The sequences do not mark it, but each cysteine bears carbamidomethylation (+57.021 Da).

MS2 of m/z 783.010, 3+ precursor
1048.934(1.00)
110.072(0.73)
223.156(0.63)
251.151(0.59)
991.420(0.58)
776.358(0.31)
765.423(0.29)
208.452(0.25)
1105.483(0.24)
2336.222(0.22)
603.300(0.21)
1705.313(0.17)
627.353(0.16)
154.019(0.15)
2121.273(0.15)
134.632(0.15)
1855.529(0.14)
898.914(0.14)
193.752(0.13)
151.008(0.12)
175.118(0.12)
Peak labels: {"y1 +R": 175.118, "y12^2": 603.300, "y16^2": 776.358, "y20^2": 991.420, "y21^2 +D": 1048.934, "y22^2 +L": 1105.483, "b2 +HL": 251.151, "a2": 223.156, "imm(H)": 110.072}
Call: HLDGEEDGSSDQSQASGTTGGRR
Reliability: high
Mods: none
Formula: C89H143N33O42
Backbone bonds with an ion: 6 of 22
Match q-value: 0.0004
Source protein: Melanoma-associated antigen D2 (MAGED2, Q9UNF1)
Residues: 182-204

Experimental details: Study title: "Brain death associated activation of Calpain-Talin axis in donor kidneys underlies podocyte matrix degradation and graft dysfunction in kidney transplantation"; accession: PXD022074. The origin of the sample is Homo sapiens. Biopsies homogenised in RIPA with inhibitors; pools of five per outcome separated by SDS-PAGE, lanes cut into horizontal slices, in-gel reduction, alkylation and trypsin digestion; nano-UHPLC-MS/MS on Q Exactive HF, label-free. Sample conditions: run type: fraction series; material: kidney cortex biopsy, pooled; fraction: gel slice 09. Enzyme used for proteolysis: trypsin. Instrument of acquisition: Q Exactive HF.